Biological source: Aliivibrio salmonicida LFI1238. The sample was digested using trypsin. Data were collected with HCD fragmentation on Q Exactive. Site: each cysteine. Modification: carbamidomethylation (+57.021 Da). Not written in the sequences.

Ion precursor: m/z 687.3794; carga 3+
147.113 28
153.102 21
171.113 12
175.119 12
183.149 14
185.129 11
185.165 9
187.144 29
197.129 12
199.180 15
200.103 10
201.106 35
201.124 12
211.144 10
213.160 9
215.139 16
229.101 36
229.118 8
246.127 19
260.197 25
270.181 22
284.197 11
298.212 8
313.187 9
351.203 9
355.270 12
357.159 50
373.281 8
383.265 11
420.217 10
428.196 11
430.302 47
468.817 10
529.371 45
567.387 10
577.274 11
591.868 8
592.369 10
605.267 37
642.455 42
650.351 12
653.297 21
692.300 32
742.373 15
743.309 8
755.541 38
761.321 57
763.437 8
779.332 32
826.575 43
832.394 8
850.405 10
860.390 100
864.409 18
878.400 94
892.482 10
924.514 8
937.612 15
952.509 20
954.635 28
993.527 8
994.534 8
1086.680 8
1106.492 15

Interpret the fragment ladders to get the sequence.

A neutral mass of 2059.116 Da follows from the precursor at m/z 687.3794 with charge 3+.

For the y series, read from the C-terminus and start from water plus a proton (19.018):
y1 147.113: +128.095 = K
y2 260.197: +113.084 = L/I
y3 373.281: +113.084 = L/I
y4 430.302: +57.021 = G
y5 529.371: +99.069 = V
y6 642.455: +113.084 = L/I
y7 755.541: +113.086 = L/I
y8 826.575: +71.034 = A
y9 954.635: +128.060 = Q
Remaining mass between the last y ion and MH+: 1105.49 = an unread stretch

b-ion series, N-terminus onward, starting at 1.007 (a proton):
b? 605.267: +604.260 = an unread stretch
b? 692.300: +87.033 = S
b? 779.332: +87.032 = S
b? 878.400: +99.068 = V
b? 1106.492: +228.092 = a gap, perhaps D + L/I, or E + V, or M + P, or N + N

The steps fix [gap 604.260]SSV[gap 228.092]QALLVGLLK, where a mass stands for residues that they leave open. Leu and Ile weigh the same, so both are written L.

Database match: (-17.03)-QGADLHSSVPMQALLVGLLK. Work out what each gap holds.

604.260 = (-17.03)-QGADLH (calculated 604.261)
228.092 = PM (calculated 228.093)
The peptide's calculated mass is 2059.114 Da.

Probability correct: 99%
Matched peaks:
147.113 y1
171.113 internal GL
185.129 internal AL
185.165 internal LV-CO
187.144 y3++
197.129 internal VP
200.103 internal QA
201.106 internal PM-CO
201.124 internal DL-CO
213.160 internal LV
229.101 internal PM
229.118 internal DL
260.197 y2
270.181 internal LVG
284.197 internal GLL
298.212 internal ALL
313.187 internal QAL
355.270 y3-H2O
357.159 internal PMQ
373.281 y3
383.265 internal LLVG
428.196 internal PMQA
430.302 y4
529.371 y5
577.274 a6
591.868 y11++
592.369 y11++ iso1
605.267 b6
642.455 y6
653.297 b13++
692.300 b7
755.541 y7
761.321 b8-H2O
779.332 b8
826.575 y8
850.405 a9
860.390 b9-H2O
878.400 b9
937.612 y9-NH3
954.635 y9
1106.492 b11
Another precursor seems to contribute: EDDRLLPIITELGELGFK (3+), giving y3 351.203, y6 650.351, b6 742.373, y7 763.437, y8 892.482, b8 952.509, y9 993.527